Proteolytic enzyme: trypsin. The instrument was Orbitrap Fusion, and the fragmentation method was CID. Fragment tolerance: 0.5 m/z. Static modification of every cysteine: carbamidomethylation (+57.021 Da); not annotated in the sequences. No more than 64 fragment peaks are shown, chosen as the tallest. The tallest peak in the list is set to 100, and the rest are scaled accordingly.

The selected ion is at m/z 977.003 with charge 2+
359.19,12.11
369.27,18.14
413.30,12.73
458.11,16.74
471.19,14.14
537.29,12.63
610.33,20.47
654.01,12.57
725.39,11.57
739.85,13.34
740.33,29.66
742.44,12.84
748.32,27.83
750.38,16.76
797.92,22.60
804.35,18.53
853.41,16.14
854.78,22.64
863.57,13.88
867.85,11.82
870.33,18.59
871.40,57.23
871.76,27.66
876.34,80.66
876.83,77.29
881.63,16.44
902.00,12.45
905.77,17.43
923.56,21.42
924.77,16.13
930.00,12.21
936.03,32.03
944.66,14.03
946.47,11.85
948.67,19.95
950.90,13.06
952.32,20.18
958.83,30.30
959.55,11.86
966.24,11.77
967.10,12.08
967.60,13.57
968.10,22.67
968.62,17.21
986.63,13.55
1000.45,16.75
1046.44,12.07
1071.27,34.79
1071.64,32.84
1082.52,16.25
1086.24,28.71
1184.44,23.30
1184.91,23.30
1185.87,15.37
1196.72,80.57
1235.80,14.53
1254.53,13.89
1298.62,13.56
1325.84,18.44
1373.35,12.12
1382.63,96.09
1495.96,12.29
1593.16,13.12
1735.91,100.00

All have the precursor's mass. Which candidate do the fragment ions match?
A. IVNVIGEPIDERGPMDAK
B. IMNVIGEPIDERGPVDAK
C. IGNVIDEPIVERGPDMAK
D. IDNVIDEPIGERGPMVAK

The answer is B.

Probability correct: 0.99
Ions assigned:
b3+: 359.19
b4+: 458.11
b6-H2O+: 610.33
y7-NH3+: 725.39
b7-NH3+: 740.33
y7+: 742.44
y15++: 797.92
y8-H2O+: 853.41
y8+: 871.40
b9+: 967.60
parent-H2O++: 968.10
y9+: 986.63
b10+: 1082.52
y11+: 1196.72
y12+: 1325.84
y13+: 1382.63
y14+: 1495.96
b16+: 1735.91